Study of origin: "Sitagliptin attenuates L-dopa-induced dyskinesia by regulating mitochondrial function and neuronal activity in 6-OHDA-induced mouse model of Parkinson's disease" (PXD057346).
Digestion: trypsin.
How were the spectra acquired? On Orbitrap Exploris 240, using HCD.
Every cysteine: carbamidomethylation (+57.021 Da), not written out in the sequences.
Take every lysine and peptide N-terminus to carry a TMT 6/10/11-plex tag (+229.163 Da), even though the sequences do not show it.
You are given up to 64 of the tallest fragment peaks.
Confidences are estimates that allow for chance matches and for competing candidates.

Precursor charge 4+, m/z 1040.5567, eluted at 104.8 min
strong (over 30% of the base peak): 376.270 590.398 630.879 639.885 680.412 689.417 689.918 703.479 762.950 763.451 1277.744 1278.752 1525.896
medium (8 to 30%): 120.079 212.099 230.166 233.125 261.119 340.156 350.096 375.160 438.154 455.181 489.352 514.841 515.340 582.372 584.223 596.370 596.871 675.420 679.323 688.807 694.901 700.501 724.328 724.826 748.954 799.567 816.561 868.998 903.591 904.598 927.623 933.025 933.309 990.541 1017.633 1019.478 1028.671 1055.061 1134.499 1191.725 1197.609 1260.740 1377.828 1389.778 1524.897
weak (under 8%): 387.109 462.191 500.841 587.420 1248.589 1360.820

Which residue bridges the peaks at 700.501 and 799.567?
Gap of 99.066 observed, consistent with residue mass 99.068 for valine (V).

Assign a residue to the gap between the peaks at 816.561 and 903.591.
The residue mass of serine (S) is 87.032, which matches the gap of 87.030.

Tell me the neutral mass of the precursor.
Result 4158.198 Da; calc: (m/z − 1.00728) × 4.

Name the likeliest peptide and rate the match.
1. KLVQTYSVFPNQDEM(ox)SDVVVQPYNSLLTLK [0.99]

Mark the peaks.
376.270 = y1 | 489.352 = y2 | 590.398 = y3 | 703.479 = y4 | 816.561 = y5 | 903.591 = y6 | 1017.633 = y7 | 1277.744 = y9 | 587.420 = b1 | 700.501 = b2 | 799.567 = b3 | 927.623 = b4 | 1028.671 = b5 | 514.841 = b5²⁺ | 1191.725 = b6 | 596.370 = b6²⁺ | 1278.752 = b7 | 639.885 = b7²⁺ | 1377.828 = b8 | 689.417 = b8²⁺ | 1524.897 = b9 | 762.950 = b9²⁺ | 1260.740 = b7-H2O | 630.879 = b7-H2O²⁺ | 680.412 = b8-H2O²⁺ | 212.099 = internal-PN | 233.125 = internal-PY-CO | 261.119 = internal-PY | 340.156 = internal-PNQ | 350.096 = internal-M(ox)SD | 375.160 = internal-PYN | 455.181 = internal-PNQD | 462.191 = internal-PYNS | 584.223 = internal-PNQDE | 120.079 = Imm-F | 230.166 = tag ion | 515.340 = b5²⁺ M+1 | 596.871 = b6²⁺ M+1 | 689.918 = b8²⁺ M+1 | 763.451 = b9²⁺ M+1 | 904.598 = y6 M+1 | 1525.896 = b9 M+1

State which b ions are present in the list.
b1, b2, b3, b4, b5, b6, b7, b8 and b9.

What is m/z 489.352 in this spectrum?
m/z 489.352 = y2; the last 2 residues (LK), charge 1+.

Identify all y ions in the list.
y1, y2, y3, y4, y5, y6, y7 and y9.